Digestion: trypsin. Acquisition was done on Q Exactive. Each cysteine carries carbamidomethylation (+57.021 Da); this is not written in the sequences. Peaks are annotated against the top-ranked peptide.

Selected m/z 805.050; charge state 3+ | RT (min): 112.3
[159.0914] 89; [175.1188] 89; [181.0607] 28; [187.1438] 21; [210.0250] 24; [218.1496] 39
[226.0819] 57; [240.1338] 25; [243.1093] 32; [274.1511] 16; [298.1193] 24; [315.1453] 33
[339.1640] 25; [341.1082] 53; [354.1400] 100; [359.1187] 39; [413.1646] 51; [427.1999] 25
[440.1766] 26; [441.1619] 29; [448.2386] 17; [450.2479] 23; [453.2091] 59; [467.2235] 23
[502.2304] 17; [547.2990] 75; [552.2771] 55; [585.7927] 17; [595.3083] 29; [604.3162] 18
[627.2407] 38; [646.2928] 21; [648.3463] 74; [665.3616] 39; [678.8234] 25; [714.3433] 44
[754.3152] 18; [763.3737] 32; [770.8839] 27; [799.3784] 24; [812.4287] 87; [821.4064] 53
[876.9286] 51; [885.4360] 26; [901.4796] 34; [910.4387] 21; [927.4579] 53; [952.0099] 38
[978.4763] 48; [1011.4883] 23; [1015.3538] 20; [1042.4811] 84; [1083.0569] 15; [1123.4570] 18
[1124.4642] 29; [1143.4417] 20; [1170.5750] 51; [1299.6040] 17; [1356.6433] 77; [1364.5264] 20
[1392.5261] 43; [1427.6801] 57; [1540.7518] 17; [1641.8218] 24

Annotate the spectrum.
  175.1188 y1 +R
  453.2091 y3 +YD
  552.2771 y4 +V
  665.3616 y5 +L
  812.4287 y6 +F
  927.4579 y7 +D
  1042.4811 y8 +D
  1170.5750 y9 +K
  585.7927 y9++
  1356.6433 y11 +GE
  678.8234 y11++
  1427.6801 y12 +A
  714.3433 y12++
  1540.7518 y13 +L
  770.8839 y13++
  1641.8218 y14 +T
  821.4064 y14++
  885.4360 y15++ +Q
  978.4763 y16++ +W
  359.1187 b3 +QDD
  876.9286 y15-NH3++
  226.0819 b2-H2O
  341.1082 b3-H2O
  440.1766 b4-H2O
  441.1619 b4-NH3
  627.2407 b5-NH3
  754.3152 b6-H2O
  799.3784 precursor-NH3+++
  315.1453 int(WQ)
  159.0914 immonium W

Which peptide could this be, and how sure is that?
QDDVWQTLAGEKDDFLVYDR (confidence 99%)

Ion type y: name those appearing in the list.
y1, y3, y4, y5, y6, y7, y8, y9, y11, y12, y13, y14, y15 and y16.

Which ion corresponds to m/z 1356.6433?
m/z: 1356.6433 | Ion: y11 | Description: the last 11 residues (GEKDDFLVYDR), charge 1+

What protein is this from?
Selenoprotein Pa isoform X1 (selenop, A0ABM3DW32), residues 134 to 153 (not unique: other genes encoding it, 1).